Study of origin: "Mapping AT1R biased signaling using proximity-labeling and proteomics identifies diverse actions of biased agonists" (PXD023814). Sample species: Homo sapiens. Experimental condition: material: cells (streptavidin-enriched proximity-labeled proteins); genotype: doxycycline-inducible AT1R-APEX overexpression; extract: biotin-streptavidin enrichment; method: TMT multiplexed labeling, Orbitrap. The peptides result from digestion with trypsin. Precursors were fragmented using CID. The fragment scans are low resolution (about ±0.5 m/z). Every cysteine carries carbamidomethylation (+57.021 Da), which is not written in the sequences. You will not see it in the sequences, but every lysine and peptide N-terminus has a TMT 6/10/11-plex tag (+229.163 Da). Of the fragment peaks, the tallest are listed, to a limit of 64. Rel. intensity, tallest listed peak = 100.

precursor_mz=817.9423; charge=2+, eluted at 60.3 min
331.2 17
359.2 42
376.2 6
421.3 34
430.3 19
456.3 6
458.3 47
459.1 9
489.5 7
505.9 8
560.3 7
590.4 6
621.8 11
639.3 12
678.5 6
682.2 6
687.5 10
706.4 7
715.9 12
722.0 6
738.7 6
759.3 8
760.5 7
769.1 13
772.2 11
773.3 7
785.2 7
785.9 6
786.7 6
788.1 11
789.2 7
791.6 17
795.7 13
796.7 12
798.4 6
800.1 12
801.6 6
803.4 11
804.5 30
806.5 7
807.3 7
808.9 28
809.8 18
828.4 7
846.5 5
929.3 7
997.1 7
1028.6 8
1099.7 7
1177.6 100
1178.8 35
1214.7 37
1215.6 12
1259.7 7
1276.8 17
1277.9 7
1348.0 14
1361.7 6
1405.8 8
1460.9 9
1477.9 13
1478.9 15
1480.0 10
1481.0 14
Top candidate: EVPCLTVADFVR
Reliability: firm, 99%
Chemical formula: C70[13C]4H120N17[15N]O21S
Calculated monoisotopic mass: 1633.8701 Da
Precursor error: -0.0 ppm
Matched intensity: 53%
Cleavages seen: 9 of 11
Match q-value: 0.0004
Observed mass: 1633.870 Da
Marked peaks:
331.2: a1
359.2: b1
421.3: y3
430.3: a2
458.3: b2
459.1: b2 isotope
590.4: y5-NH3
706.4: y6
808.9: parent-H2O^2+
828.4: b5
1028.6: b7
1099.7: b8
1177.6: y10
1178.8: y10 isotope
1214.7: b9
1215.6: b9 isotope
1259.7: y11-NH3
1276.8: y11
1277.9: y11 isotope
1361.7: b10
1460.9: b11